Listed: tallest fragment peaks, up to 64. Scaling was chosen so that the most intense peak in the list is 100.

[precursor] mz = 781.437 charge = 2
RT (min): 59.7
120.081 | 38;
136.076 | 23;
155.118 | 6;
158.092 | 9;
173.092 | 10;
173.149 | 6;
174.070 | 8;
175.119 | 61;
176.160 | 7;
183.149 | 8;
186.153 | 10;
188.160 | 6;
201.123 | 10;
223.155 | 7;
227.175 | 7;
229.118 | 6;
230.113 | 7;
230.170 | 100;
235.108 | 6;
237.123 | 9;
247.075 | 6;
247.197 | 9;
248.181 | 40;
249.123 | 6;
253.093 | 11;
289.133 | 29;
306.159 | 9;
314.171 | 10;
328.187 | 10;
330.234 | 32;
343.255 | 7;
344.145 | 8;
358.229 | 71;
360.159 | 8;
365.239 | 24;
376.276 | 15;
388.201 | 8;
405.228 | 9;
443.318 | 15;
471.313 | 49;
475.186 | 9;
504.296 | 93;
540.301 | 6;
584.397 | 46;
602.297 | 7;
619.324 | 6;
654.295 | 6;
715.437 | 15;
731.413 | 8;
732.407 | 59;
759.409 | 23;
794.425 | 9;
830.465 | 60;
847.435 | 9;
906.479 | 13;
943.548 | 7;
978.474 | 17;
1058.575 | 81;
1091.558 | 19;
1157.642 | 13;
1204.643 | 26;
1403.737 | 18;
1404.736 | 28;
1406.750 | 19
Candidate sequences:
  (+229.16)-QLLMDLDVVMR: 99%
Modifications: a TMT 6/10/11-plex tag on the N-terminus
Intensity explained: 70%
Protein: mitogen-activated protein kinase kinase (Map2k4, A0ABK0L269)
Protein positions: 180-190
Species: Rattus norvegicus
Precursor neutral mass: 1560.859 Da
Ion assignments: 175.119 = y1, 306.159 = y2, 405.228 = y3, 504.296 = y4, 619.324 = y5, 732.407 = y6, 847.435 = y7, 978.474 = y8, 1091.558 = y9, 1204.643 = y10, 358.229 = b1, 471.313 = b2, 584.397 = b3, 715.437 = b4, 830.465 = b5, 943.548 = b6, 1058.575 = b7, 1157.642 = b8, 158.092 = y1-NH3, 289.133 = y2-NH3, 388.201 = y3-NH3, 602.297 = y5-NH3, 330.234 = a1, 443.318 = a2, 201.123 = internal-DL-CO, 227.175 = internal-LL, 229.118 = internal-DL, 247.075 = internal-MD, 314.171 = internal-DVV, 328.187 = internal-LDV, 344.145 = internal-DLD, 360.159 = internal-LMD, 475.186 = internal-MDLD, 230.170 = cleaved tag

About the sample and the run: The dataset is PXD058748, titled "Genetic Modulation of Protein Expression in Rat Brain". The analysed material came from Rattus norvegicus. Conditions of this sample: material: whole brain. Peptides were generated by digestion with trypsin. The spectra come from Orbitrap Fusion, and fragmentation was by HCD.